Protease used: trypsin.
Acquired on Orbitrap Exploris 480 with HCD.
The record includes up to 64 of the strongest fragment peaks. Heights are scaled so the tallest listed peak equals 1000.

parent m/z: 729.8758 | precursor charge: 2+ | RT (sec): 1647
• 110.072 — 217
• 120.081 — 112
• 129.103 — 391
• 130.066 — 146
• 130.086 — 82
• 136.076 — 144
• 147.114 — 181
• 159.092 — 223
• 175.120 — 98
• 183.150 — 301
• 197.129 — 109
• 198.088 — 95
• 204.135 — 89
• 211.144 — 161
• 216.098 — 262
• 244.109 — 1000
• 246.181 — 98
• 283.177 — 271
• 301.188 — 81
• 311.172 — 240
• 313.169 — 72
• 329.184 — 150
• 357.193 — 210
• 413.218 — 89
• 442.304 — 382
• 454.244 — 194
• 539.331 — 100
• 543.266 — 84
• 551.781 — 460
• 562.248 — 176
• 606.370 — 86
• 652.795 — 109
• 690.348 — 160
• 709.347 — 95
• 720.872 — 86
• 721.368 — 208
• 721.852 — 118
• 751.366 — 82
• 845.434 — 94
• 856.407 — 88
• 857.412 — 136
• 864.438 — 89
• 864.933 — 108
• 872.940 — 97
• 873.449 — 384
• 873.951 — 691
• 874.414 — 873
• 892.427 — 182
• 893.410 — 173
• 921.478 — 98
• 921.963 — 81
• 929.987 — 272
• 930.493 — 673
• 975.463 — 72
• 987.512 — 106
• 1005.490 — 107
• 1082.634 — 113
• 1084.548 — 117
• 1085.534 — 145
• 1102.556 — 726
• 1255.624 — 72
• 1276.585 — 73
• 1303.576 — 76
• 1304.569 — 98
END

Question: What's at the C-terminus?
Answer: Lysine, K.

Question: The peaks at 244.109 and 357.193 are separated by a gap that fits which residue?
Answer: Taking the difference yields 113.084, in agreement with leucine or isoleucine (L/I), residue mass 113.084.

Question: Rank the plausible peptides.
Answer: WGLPIW[Oxidation]KDENGK - 90%

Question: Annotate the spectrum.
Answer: 147.11 -> y1, 204.14 -> y2, 562.25 -> y5, 690.35 -> y6, 892.43 -> y7, 1102.56 -> y9, 551.78 -> y9^2, 244.11 -> b2, 357.19 -> b3, 454.24 -> b4, 1255.62 -> b10, 129.10 -> y1-18, 130.09 -> y1-17, 874.41 -> y7-18, 1084.55 -> y9-18, 1085.53 -> y9-17, 543.27 -> y9-17^2, 720.87 -> prec-18^2, 721.37 -> prec-17^2, 183.15 -> LP-28 internal, 211.14 -> LP internal, 413.22 -> PIW[Oxidation] internal, 159.09 -> Imm-W

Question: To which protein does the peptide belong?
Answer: Adenosine-5'-phosphosulfate reductase alpha subunit (apsA, Q8VRT8, Desulfofundulus thermobenzoicus), residues 51 to 62; it is shared, with other genes numbering 1.

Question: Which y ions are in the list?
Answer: y1, y2, y5, y6, y7 and y9.

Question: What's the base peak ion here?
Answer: Peak m/z 244.109 -> b2: the first 2 residues (WG), charge 1+.